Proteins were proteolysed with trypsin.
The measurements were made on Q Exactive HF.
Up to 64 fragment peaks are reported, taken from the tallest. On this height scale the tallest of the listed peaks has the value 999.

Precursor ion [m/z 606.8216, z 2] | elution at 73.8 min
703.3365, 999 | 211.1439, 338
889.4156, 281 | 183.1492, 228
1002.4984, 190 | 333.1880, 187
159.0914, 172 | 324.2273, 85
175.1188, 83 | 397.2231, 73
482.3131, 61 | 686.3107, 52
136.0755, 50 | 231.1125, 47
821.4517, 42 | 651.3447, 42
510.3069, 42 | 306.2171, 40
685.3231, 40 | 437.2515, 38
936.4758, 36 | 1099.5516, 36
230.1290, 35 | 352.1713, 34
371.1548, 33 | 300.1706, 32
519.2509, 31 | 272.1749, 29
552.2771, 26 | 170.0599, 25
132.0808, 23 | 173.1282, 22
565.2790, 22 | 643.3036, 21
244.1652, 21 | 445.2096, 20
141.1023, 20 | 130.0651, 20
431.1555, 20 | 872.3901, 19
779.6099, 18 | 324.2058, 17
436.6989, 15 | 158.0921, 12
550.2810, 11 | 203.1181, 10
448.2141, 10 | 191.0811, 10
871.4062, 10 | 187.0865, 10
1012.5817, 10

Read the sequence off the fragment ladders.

For precursor m/z 606.8216 and charge 2+: neutral mass 1211.629 Da.

The y ladder begins at 19.018 (water plus a proton) and is read from the C-terminus:
y1 175.1188: +156.1010 = R
y3 333.1880: +158.0692 = tentatively A + S, or G + T, order unknown
y4 448.2141: +115.0261 = D
y5 519.2509: +71.0368 = A
y7 703.3365: +184.0856 = tentatively P + S, order unknown
y8 889.4156: +186.0791 = W
y9 1002.4984: +113.0828 = L/I
y10 1099.5516: +97.0532 = P
Step from the final y ion to the whole peptide (MH+): 113.08 = L/I

b ladder, read from the N-terminal end, beginning with a proton (1.007):
b2 211.1439: +210.1366 = tentatively L/I + P, order unknown
b3 324.2273: +113.0834 = L/I
b4 510.3069: +186.0796 = W

Sequence with mass gaps: LPLW[184.0856]AD[158.0692]R. Any L could be I.

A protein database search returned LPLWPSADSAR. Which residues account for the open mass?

The gap of 184.0856 is PS, calculated 184.085.
The gap of 158.0692 is SA, calculated 158.069.
Calculated mass 1211.630 Da; observed 1211.629 Da.

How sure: confident, 99%
Labelled peaks: 703.3365 y(7) | 211.1439 b(2) | 889.4156 y(8) | 183.1492 a(2) | 1002.4984 y(9) | 333.1880 y(3) | 159.0914 immonium W | 324.2273 b(3) | 175.1188 y(1) | 397.2231 int PLW | 482.3131 a(4) | 686.3107 y(7)-NH3 | 510.3069 b(4) | 306.2171 b(3)-H2O | 685.3231 y(7)-H2O | 1099.5516 y(10) | 352.1713 y(7)^2+ | 371.1548 int PSAD | 300.1706 int LW | 519.2509 y(5) | 272.1749 int LW-CO | 445.2096 y(8)^2+ | 872.3901 y(8)-NH3 | 436.6989 y(8)-NH3^2+ | 158.0921 y(1)-NH3 | 550.2810 y(10)^2+ | 448.2141 y(4) | 871.4062 y(8)-H2O